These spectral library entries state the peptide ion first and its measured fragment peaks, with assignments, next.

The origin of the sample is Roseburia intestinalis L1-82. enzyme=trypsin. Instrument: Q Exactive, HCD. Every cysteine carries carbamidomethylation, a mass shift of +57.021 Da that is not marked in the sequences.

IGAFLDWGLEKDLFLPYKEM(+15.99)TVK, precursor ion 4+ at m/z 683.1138
```
191.118  0.36
197.128  0.28
199.180  0.16
201.123  0.27
215.139  0.18
219.113  0.27
227.175  0.15
229.118  0.16
231.113  0.14
233.128  0.15
233.165  0.43
240.134  0.17
242.150  0.50 b3
261.160  0.23
276.134  0.64 int. GAF
359.028  0.13
359.135  0.20 int. DWG
361.223  0.21 a4
376.186  0.34 int. FLD
389.218  0.26 b4
472.218  0.13 int. LDWG
474.266  0.18 y8-CH4SO^2
494.264  0.14 y4
506.263  0.63 y8^2
562.805  0.17 y9^2
623.306  0.16 y5
751.406  0.18 y6
783.404  0.15
826.435  0.18
865.411  0.37
907.965  0.25
914.464  0.13 y7
947.520  0.62 y8-CH4SO
964.020  0.17 y16^2
1011.518  1.00 y8
1057.056  0.14 y17^2
1114.573  0.15 y18^2
1124.603  0.19 y9
1217.628  0.16
1345.679  0.13 b12
```
Match confidence: almost certain, 99%

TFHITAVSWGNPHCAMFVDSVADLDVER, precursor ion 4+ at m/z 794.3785
```
227.103  0.06
229.118  0.07
233.165  0.39
243.134  0.06
244.129  0.09
251.121  0.84 y4-NH3^2
261.159  0.19
278.153  0.10
279.116  1.00
284.124  0.08
295.143  0.12
345.213  0.10
386.182  0.23 b3
390.201  0.07
403.230  0.18 y3
426.184  0.75
499.266  0.12 b4
506.246  0.44
518.257  0.15 y4
539.268  0.07
631.341  0.26 y5
671.351  0.10 b6
746.367  0.34 y6
770.422  0.10 b7
817.404  0.68 y7
818.392  0.83
840.389  0.11 b15^2
905.910  0.15 b16^2
916.471  0.06 y8
919.437  0.49
965.454  0.07
979.444  0.11 b17^2
979.946  0.15 b17^2 13C
1030.468  0.17
1048.479  0.63
1067.537  0.06
1068.036  0.20
1118.532  0.09 y10
1161.565  0.30
1308.633  0.24
```
Match confidence: almost certain, 99%

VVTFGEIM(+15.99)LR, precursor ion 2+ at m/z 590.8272
```
84.045  0.09 imm E-H2O
84.081  0.15
86.097  1.00 imm L/I
87.056  0.04
101.071  0.06
102.055  0.03 imm E
110.072  0.12
120.081  0.38 imm F
129.102  0.22
130.086  0.06
136.076  0.21
147.113  0.11
159.092  0.03
171.149  0.69 a2
172.072  0.08
173.129  0.03 int. VT-CO
175.119  0.10 y1
183.113  0.04 int. VT-H2O
185.165  0.24
187.144  0.04
199.144  0.40 b2
199.180  0.05
201.123  0.09 int. VT
213.160  0.05
221.128  0.38 int. TF-CO
233.165  0.04
235.144  0.05
246.181  0.05
249.123  0.07 int. TF
282.181  0.08 b3-H2O
300.192  0.07 b3
484.324  0.05 y4-CH4SO
548.322  0.07 y4
670.388  0.18 y6-CH4SO
734.386  0.27 y6
817.457  0.11 y7-CH4SO
881.455  0.12 y7
918.505  0.27 y8-CH4SO
966.477  0.07
982.502  0.19 y8
```
Match confidence: almost certain, 99%